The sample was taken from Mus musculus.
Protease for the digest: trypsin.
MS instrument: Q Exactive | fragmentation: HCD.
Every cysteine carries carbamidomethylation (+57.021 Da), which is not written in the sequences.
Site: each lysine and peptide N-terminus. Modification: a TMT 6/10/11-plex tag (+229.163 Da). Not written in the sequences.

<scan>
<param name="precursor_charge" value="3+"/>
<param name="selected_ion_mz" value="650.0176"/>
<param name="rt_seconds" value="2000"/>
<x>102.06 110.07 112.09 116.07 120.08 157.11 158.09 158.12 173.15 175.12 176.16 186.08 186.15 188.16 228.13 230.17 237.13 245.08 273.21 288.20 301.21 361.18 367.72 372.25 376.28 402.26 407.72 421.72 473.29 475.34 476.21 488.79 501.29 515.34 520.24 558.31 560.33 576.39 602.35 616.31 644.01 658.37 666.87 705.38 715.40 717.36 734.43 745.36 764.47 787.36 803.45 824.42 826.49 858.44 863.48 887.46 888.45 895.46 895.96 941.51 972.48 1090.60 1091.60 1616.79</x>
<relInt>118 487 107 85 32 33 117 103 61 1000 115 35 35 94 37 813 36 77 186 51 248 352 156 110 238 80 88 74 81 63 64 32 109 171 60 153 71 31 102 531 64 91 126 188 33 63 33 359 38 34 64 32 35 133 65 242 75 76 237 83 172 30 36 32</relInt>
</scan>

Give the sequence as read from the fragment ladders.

The precursor's neutral mass is 1947.031 Da, given m/z 650.0176 and charge 3+.

We read the y series from the C-terminus, starting from water plus a proton (19.018):
y1 175.12: +156.10 = R
y? 734.43: +559.31 = an open gap
y? 863.48: +129.05 = E
y? 1090.60: +227.12 = a gap consistent with A + R, or L/I + N, or Q + V
Step from the final y ion to the whole peptide (MH+): 857.44 = an open gap

b ladder, starting at 1.007 for a proton, read from the N-terminus:
b1 301.21: +300.20 = A with the terminal +229.16
b2 372.25: +71.04 = A
b3 501.29: +129.04 = E
b4 616.31: +115.02 = D
b5 745.36: +129.05 = E
b6 858.44: +113.08 = L/I
b7 972.48: +114.04 = N

Given the precursor mass, the b ion at 972.48 and the y ion at 863.48 break bonds that are 113.09 apart: L/I

The steps fix AAEDELNLE<gap 559.31>R, where a mass stands for residues that they leave open. L is written for L/I.

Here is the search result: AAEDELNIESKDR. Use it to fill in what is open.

559.31: SK[TMT6plex]D, 559.317 by calculation
The whole peptide comes to 1947.031 Da, against 1947.031 measured.

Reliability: near certain, 99%
Annotation:
immonium E: 102.06
immonium R-NH3: 112.09
y1-H2O: 157.11
y1-NH3: 158.09
y1: 175.12
int. LN: 228.13
intact tag: 230.17
int. ED: 245.08
a1: 273.21
b1: 301.21
y4(2+): 367.72
b2: 372.25
a3: 473.29
y6(2+): 488.79
b3: 501.29
int. SKD: 560.33
y8(2+): 602.35
b4: 616.31
parent-H2O(3+): 644.01
y9(2+): 666.87
a5: 717.36
y4: 734.43
b5: 745.36
y12(2+): 824.42
b6: 858.44
y5: 863.48
b12(2+): 887.46
b7: 972.48
y7: 1090.60
y7 iso1: 1091.60